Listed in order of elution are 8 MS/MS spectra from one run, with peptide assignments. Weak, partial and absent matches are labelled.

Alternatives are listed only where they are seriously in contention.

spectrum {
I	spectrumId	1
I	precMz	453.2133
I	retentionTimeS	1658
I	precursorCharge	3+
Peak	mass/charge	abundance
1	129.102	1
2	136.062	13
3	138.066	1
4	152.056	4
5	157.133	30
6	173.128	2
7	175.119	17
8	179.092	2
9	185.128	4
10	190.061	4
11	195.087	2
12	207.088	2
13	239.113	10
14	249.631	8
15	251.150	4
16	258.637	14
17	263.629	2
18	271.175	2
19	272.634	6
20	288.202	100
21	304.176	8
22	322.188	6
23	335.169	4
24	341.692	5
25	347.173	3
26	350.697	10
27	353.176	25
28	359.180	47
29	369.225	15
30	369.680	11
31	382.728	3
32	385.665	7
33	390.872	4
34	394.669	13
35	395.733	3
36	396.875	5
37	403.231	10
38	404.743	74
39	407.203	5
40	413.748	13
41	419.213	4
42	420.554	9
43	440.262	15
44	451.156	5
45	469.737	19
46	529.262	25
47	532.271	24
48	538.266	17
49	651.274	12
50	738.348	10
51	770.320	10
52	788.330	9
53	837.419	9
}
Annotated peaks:
- 175.119: y1 +R
- 288.202: y2 +I
- 403.231: y3 +D
- 532.271: y4 +E
- 335.169: y5^2 +H
- 185.128: b2 +AL
- 322.188: b3 +H
- 271.175: y2-NH3
- 738.348: y6-H3PO4
- 369.680: y6-H3PO4^2
- 837.419: y7-H3PO4
- 419.213: y7-H3PO4^2
- 469.737: y8-H3PO4^2
- 538.266: y9-H3PO4^2
- 304.176: b3-H2O
- 157.133: a2
- 420.554: parent-H3PO4^3
- 239.113: int(HT)
- 251.150: int(LH)
Best hit: ALHTVS[Phospho]HEDIR
Probability correct: 0.99
Formula: C54H89N18O21P | Calculated mass: 1356.6187 Da | Backbone bonds with an ion: 7 of 10 | Precursor neutral mass: 1356.618 Da | Peptide ends: one end was not made by the enzyme

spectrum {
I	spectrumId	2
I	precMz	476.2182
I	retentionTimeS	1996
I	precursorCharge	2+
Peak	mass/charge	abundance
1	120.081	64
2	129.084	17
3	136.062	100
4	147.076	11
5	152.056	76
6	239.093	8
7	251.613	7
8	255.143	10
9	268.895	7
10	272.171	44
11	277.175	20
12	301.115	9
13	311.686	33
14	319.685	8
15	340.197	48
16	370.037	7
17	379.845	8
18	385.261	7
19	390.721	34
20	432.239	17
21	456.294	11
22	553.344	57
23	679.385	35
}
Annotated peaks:
- 272.171: y2 +PR
- 385.261: y3 +L
- 456.294: y4 +A
- 553.344: y5 +P
- 277.175: y5^2
- 255.143: y2-NH3
- 311.686: y6-H3PO4^2
- 679.385: y7-H3PO4
- 340.197: y7-H3PO4^2
- 301.115: b4-H3PO4
- 147.076: a2
Best hit: SSGS[Phospho]PALPR
Probability correct: 0.99
Formula: C36H63N12O16P | Calculated mass: 950.4223 Da | Backbone bonds with an ion: 4 of 8 | Precursor neutral mass: 950.422 Da | Peptide ends: one end was not made by the enzyme

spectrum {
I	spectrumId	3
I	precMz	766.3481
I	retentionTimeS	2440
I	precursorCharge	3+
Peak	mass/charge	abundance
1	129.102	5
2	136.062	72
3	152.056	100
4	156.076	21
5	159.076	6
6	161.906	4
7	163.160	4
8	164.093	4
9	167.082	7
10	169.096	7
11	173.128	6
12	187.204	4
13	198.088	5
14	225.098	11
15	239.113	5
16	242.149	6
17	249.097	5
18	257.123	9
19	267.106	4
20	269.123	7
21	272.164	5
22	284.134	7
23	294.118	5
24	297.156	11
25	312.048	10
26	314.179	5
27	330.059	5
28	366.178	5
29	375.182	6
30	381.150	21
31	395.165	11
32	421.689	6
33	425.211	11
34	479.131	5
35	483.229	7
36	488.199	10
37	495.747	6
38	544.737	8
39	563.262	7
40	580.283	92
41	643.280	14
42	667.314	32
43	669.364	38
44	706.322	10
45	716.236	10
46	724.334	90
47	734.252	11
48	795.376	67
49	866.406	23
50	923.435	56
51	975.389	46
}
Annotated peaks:
- 156.076: y1 +H
- 284.134: y2 +Q
- 483.229: y4 +AQ
- 580.283: y5 +P
- 667.314: y6 +S
- 724.334: y7 +G
- 795.376: y8 +A
- 866.406: y9 +A
- 923.435: y10 +G
- 225.098: b2 +SH
- 479.131: b4 +SS[Phospho]
- 734.252: b7 +PAS
- 975.389: b9 +LQ
- 488.199: b9^2
- 544.737: b10^2 +L
- 267.106: y2-NH3
- 395.165: y3-NH3
- 198.088: y3-NH3^2
- 563.262: y5-NH3
- 706.322: y7-H2O
- 294.118: b3-H2O
- 381.150: b4-H3PO4
- 716.236: b7-H2O
- 375.182: b8-H3PO4^2
- 495.747: b10-H3PO4^2
- 643.280: b13-H2O^2
- 159.076: int(AS)
- 169.096: int(PA)
- 242.149: int(LQ)
- 257.123: int(QQ)
- 297.156: int(PAQ)
- 425.211: int(PAQQ)
Best hit: SHSS[Phospho]PASLQLGTGAGAAGSPAQQH
Probability correct: 0.60
Could also be: SHS[Phospho]SPASLQLGTGAGAAGSPAQQH [0.30]
Precursor neutral mass: 2296.022 Da

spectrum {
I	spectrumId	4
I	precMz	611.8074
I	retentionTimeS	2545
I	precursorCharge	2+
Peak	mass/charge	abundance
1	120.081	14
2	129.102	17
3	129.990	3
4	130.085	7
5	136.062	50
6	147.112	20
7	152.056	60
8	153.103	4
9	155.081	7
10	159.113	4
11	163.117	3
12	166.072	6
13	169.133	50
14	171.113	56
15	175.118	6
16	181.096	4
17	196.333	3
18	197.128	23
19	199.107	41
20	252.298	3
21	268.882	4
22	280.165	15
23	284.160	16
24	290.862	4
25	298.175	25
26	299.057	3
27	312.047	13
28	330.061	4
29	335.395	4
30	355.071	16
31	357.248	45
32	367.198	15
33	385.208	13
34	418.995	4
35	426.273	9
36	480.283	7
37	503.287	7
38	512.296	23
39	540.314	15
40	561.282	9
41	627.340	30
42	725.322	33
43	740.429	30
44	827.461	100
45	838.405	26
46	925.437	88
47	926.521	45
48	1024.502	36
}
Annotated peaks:
- 147.112: y1 +K
- 357.248: y3 +PI
- 725.322: y6 +SNS[Phospho]
- 838.405: y7 +L
- 925.437: y8 +S
- 1024.502: y9 +V
- 561.282: y10^2 +P
- 199.107: b2 +TP
- 298.175: b3 +V
- 385.208: b4 +S
- 129.102: y1-H2O
- 130.085: y1-NH3
- 426.273: y4-H3PO4
- 540.314: y5-H3PO4
- 627.340: y6-H3PO4
- 740.429: y7-H3PO4
- 827.461: y8-H3PO4
- 926.521: y9-H3PO4
- 512.296: y10-H3PO4^2
- 181.096: b2-H2O
- 280.165: b3-H2O
- 367.198: b4-H2O
- 480.283: b5-H2O
- 171.113: a2
- 169.133: int(PV-CO)
- 197.128: int(PV)
- 284.160: int(PVS)
Best hit: TPVSLSNS[Phospho]PIK
Probability correct: 0.98
Formula: C50H88N13O20P | Calculated mass: 1221.6006 Da | Backbone bonds with an ion: 7 of 10 | Precursor neutral mass: 1221.600 Da | Peptide ends: one end was not made by the enzyme

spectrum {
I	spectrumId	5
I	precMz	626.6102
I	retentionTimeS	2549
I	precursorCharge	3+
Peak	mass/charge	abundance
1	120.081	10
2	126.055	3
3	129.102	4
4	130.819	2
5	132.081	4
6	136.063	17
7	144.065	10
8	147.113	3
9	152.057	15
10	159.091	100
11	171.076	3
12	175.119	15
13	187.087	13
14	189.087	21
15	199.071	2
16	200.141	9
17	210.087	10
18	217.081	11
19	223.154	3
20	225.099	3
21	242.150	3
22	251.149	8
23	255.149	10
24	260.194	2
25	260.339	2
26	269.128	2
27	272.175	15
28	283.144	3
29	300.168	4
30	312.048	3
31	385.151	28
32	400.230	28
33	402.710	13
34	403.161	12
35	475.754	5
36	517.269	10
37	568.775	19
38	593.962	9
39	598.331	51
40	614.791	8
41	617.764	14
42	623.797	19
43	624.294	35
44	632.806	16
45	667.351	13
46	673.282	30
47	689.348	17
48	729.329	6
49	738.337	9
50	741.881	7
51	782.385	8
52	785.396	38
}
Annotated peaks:
- 175.119: y1 +R
- 400.230: y3 +PQ
- 598.331: y5 +PT
- 617.764: y11^2
- 738.337: y13^2 +LQ
- 217.081: b2 +DT
- 403.161: b3 +W
- 667.351: y6-H3PO4
- 402.710: y7-H3PO4^2
- 568.775: y11-H3PO4^2
- 632.806: y12-H3PO4^2
- 673.282: y12-NH3^2
- 689.348: y13-H3PO4^2
- 729.329: y13-H2O^2
- 782.385: y14-H3PO4^2
- 199.071: b2-H2O
- 385.151: b3-H2O
- 189.087: a2
- 225.099: int(SH)
- 242.150: int(LQ)
- 272.175: int(WL-CO)
- 300.168: int(WL)
- 159.091: W immonium
Best hit: DTWLQSASSHS[Phospho]PTPQR
Probability correct: 0.95
Formula: C76H117N24O30P | Calculated mass: 1876.8105 Da | Backbone bonds with an ion: 6 of 15 | Precursor neutral mass: 1876.809 Da | Peptide ends: one end was not made by the enzyme

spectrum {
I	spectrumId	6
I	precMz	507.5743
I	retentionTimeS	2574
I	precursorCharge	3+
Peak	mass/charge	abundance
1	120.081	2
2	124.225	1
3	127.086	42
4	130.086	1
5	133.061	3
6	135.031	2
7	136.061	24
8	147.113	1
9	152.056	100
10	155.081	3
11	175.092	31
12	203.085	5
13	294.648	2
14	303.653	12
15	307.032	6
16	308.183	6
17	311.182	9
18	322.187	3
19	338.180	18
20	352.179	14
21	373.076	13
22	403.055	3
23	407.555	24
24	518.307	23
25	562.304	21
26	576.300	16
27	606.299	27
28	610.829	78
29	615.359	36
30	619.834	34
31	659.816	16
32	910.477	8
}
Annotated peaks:
- 322.187: y2 +FR
- 518.307: y4 +PV
- 615.359: y5 +P
- 308.183: y5^2
- 659.816: y11^2
- 203.085: b2 +AM
- 910.477: y8-H3PO4
- 562.304: y10-H3PO4^2
- 610.829: y11-H3PO4^2
- 175.092: a2
- 311.182: int(PGR)
- 120.081: F immonium
Best hit: AMPGRPES[Phospho]PPVFR
Probability correct: 0.99
Formula: C64H102N19O20PS | Calculated mass: 1519.7007 Da | Backbone bonds with an ion: 4 of 12 | Precursor neutral mass: 1519.701 Da | Peptide ends: one end was not made by the enzyme

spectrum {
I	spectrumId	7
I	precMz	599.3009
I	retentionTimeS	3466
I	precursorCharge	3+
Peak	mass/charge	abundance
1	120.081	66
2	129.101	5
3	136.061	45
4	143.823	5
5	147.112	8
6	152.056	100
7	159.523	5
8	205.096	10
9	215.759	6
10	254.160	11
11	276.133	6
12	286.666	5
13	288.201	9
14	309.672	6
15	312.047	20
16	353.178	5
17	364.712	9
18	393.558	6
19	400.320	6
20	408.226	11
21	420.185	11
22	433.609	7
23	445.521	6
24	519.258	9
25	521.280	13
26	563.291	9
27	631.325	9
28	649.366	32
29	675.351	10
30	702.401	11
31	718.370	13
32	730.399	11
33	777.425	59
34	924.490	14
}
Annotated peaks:
- 147.112: y1 +K
- 408.226: y3 +NF
- 649.366: y5 +LQ
- 777.425: y7 +GA
- 924.490: y8 +F
- 254.160: b2 +RP
- 129.101: y1-H2O
- 519.258: y4-NH3
- 521.280: b5-H3PO4
- 309.672: b6-H3PO4^2
- 675.351: b7-H3PO4
- 205.096: int(FG)
- 276.133: int(FGA)
- 120.081: F immonium
Best hit: RPPTS[Phospho]PGVFGALQNFK
Probability correct: 0.85
Could also be: RPPT[Phospho]SPGVFGALQNFK [0.15]
Formula: C79H123N22O24P | Calculated mass: 1794.8818 Da | Backbone bonds with an ion: 6 of 15 | Precursor neutral mass: 1794.881 Da | Peptide ends: one end was not made by the enzyme

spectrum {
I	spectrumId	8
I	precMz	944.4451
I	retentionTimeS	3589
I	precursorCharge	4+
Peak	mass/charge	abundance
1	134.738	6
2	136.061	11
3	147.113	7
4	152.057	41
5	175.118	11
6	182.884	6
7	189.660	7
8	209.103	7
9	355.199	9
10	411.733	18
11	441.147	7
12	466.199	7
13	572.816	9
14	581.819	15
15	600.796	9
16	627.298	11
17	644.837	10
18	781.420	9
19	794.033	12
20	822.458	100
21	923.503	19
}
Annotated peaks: no assignments
Best hit: no confident match
Precursor neutral mass: 3773.751 Da

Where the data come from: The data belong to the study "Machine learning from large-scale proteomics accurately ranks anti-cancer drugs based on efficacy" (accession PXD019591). The biological material was derived from Homo sapiens. Urea lysis, trypsin digestion, Oasis HLB desalting, TiO2 phosphopeptide enrichment; LC-MS/MS on Dionex UltiMate 3000 with Q Exactive Plus, 60 min gradient, data-dependent HCD acquisition. Protein digestion was performed with trypsin. Data were collected on Q Exactive Plus.